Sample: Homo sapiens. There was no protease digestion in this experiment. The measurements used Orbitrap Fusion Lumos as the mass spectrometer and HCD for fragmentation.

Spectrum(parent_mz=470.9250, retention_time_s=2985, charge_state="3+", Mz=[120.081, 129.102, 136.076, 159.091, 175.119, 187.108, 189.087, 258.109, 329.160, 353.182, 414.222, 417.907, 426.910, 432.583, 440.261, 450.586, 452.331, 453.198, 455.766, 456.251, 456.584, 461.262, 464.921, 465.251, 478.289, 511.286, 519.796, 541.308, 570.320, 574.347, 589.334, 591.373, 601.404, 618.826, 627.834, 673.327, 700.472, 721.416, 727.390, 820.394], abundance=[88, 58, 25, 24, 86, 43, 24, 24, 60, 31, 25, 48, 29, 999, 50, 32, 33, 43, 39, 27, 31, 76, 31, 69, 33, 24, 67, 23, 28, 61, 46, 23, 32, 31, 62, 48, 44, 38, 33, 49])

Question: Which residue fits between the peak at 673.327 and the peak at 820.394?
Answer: For a gap of 147.067, the match is phenylalanine (F), with residue mass 147.068.

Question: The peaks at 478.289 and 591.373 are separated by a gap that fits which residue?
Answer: The residue mass of leucine or isoleucine (L/I) is 113.084, which matches the gap of 113.084.

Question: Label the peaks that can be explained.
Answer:
432.583 y10+++
120.081 F immonium
175.119 y1+
461.262 y3-NH3+
465.251 precursor-NH3+++
519.796 y8++
574.347 y4-NH3+
820.394 b7+
673.327 b6+
589.334 y9-NH3++
455.766 y7++
721.416 y5-NH3+
478.289 y3+
618.826 b10++
464.921 precursor-H2O+++
511.286 y8-NH3++
189.087 a2+
591.373 y4+

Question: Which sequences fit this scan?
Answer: DTRQATFLFRR
Match probability: 0.99